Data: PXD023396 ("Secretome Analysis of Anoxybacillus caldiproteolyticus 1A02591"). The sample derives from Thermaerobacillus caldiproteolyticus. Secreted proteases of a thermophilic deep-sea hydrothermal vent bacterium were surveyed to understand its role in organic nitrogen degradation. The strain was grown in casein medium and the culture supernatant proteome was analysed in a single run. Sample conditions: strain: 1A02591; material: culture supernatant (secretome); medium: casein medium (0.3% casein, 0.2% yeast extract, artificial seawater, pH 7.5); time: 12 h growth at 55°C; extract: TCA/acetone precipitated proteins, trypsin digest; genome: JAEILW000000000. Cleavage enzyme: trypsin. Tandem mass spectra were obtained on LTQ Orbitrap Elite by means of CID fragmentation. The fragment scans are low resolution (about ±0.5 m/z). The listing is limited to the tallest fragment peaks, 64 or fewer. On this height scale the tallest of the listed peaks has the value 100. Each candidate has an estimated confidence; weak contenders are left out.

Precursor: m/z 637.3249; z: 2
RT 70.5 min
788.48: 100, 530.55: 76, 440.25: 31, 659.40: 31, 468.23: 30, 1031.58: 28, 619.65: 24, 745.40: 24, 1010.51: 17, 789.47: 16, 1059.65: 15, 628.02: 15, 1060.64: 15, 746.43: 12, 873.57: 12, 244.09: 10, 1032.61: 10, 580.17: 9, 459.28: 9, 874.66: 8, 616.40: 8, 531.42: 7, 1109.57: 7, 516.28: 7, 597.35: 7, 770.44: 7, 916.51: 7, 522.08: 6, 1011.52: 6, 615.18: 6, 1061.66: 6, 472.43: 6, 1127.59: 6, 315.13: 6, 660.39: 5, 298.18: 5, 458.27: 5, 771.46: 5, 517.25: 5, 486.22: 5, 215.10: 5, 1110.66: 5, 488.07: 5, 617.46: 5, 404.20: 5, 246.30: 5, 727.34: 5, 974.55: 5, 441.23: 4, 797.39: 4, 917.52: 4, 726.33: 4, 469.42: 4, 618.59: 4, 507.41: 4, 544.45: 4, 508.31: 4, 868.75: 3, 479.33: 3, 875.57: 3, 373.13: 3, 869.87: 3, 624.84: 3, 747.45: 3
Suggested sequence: EIGWEEANVVK
Certainty: 99%
Alternatives: -
Modifications: none
Elemental formula: C57H88N14O19
Calculated mass: 1272.6350 Da
Bonds covered: 7 of 10
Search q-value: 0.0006
Protein: Isoleucine--tRNA ligase (ileS, A0A7V9Z528)
Observed mass: 1272.635 Da
Peak identities: 215.10 a2; 246.30 y2; 458.27 a4; 459.28 y4; 468.23 b4-H2O; 469.42 b4-H2O iso1; 486.22 b4; 516.28 y9²⁺; 530.55 y5; 531.42 y5 iso1; 597.35 b5-H2O; 659.40 y6; 660.39 y6 iso1; 726.33 b6-H2O; 770.44 y7-H2O; 788.48 y7; 789.47 y7 iso1; 797.39 b7-H2O; 974.55 y8; 1010.51 b9-H2O; 1031.58 y9; 1032.61 y9 iso1; 1109.57 b10-H2O